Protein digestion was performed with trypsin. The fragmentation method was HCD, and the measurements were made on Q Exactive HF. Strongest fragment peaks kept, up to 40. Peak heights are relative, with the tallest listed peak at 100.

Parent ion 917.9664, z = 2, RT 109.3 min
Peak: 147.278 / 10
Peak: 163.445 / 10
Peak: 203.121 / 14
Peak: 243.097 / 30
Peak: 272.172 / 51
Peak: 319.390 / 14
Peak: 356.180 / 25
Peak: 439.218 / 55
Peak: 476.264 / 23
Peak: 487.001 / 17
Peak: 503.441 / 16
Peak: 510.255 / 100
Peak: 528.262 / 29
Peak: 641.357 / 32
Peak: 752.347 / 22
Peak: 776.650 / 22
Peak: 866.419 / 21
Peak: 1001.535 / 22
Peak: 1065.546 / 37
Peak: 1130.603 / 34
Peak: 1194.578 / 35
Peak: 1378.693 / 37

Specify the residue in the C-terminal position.
Arginine, i.e. R.

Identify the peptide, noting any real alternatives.
1) [+42.0106]-AELTALESLIEM[+15.9949]GFPR: 0.99

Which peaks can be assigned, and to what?
b2 at 243.097 | y2 at 272.172 | b3 at 356.180 | b4-H2O at 439.218 | y4 at 476.264 | b5-H2O at 510.255 | b5 at 528.262 | b6 at 641.357 | y6 at 752.347 | y9-CH4SO at 1001.535 | y9 at 1065.546 | y10 at 1194.578 | y12 at 1378.693

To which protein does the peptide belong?
UBX domain-containing protein 1 (UBXN1, Q04323), residues 2 to 17.

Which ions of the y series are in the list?
y2, y4, y6, y9, y10 and y12.

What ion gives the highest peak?
At m/z 510.255 the ion is b5-H2O, which denotes the first 5 residues (AELTA), charge 1+ after loss of water.

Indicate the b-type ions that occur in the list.
b2, b3, b5 and b6.